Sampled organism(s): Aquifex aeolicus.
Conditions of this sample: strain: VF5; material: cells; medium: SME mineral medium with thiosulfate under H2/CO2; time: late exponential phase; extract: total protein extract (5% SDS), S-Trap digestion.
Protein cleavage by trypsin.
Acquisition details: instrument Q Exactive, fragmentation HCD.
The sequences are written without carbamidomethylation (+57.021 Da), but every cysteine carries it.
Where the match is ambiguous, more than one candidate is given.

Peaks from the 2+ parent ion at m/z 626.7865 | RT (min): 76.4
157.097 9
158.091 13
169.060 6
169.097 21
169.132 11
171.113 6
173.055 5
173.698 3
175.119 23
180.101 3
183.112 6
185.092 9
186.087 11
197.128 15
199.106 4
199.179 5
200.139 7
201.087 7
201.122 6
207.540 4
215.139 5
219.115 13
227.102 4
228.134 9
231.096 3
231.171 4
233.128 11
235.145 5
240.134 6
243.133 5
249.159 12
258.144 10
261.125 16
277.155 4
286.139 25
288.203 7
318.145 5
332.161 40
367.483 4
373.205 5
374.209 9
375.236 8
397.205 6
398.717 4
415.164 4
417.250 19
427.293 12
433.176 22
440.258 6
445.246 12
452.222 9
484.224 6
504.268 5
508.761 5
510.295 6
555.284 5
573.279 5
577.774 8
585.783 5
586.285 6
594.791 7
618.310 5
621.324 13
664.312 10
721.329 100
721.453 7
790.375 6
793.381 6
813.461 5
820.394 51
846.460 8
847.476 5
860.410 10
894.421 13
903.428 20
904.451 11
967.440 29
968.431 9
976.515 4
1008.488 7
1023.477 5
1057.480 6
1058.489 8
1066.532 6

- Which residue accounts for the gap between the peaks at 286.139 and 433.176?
  The match is methionine (M) with oxidation: gap 147.037, residue mass 147.035.

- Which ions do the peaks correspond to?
  175.119 -> y1 +R, 375.236 -> y3 +TV, 504.268 -> y4 +E, 664.312 -> y5 +C, 721.329 -> y6 +G, 820.394 -> y7 +V, 967.440 -> y8 +M[Oxidation], 484.224 -> y8^2, 173.055 -> b2 +DG, 286.139 -> b3 +I, 433.176 -> b4 +M[Oxidation], 158.091 -> y1-NH3, 452.222 -> y8-CH4SO^2, 415.164 -> b4-H2O, 258.144 -> a3, 594.791 -> precursor-CH4SO^2

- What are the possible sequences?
  DGIM[Oxidation]VGCETVR
Confidence: 0.99
Other candidates: -

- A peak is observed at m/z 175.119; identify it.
  That's y1 at m/z 175.119, in other words the last residue (R), charge 1+.

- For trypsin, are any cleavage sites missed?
  None were missed.

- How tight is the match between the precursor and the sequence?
  Computed m/z 626.7867, giving -0.2 ppm error.